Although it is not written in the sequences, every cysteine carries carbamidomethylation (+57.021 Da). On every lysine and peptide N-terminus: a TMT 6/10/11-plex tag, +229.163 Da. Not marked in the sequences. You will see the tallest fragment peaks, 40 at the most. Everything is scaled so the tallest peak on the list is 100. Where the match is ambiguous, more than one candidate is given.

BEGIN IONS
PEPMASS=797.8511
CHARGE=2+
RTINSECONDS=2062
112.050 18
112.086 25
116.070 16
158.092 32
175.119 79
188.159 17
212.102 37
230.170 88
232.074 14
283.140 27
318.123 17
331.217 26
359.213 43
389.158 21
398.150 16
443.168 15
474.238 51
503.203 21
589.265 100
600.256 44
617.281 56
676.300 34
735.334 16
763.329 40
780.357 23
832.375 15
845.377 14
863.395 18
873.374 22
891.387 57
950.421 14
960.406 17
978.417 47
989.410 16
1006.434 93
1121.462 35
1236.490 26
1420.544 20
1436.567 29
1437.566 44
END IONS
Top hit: EDDSSQSPNACR, probability 99%
Precursor error: -1.0 ppm; Cleavages seen: 8 of 11; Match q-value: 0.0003; Source protein: Endoplasmic reticulum-Golgi intermediate compartment protein 2 (ERGIC2, Q96RQ1); Protein positions: 160-171; Precursor neutral mass: 1593.688 Da
Identified fragments: 112.086 = immonium R-NH3, 158.092 = y1-NH3, 175.119 = y1, 212.102 = int PN, 230.170 = cleaved tag, 232.074 = int AC, 283.140 = int PNA, 318.123 = y2-NH3, 331.217 = a1, 359.213 = b1, 389.158 = y3-NH3, 443.168 = int PNAC, 474.238 = b2, 503.203 = y4-NH3, 589.265 = b3, 600.256 = y5-NH3, 617.281 = y5, 676.300 = b4, 735.334 = a5, 763.329 = b5, 832.375 = y7, 863.395 = a6, 873.374 = b6-H2O, 891.387 = b6, 950.421 = a7, 960.406 = b7-H2O, 978.417 = b7, 989.410 = y9-NH3, 1006.434 = y9, 1121.462 = y10, 1236.490 = y11

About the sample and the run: The specimen is from Homo sapiens. Protein digestion was performed with trypsin. The instrument used was Q Exactive.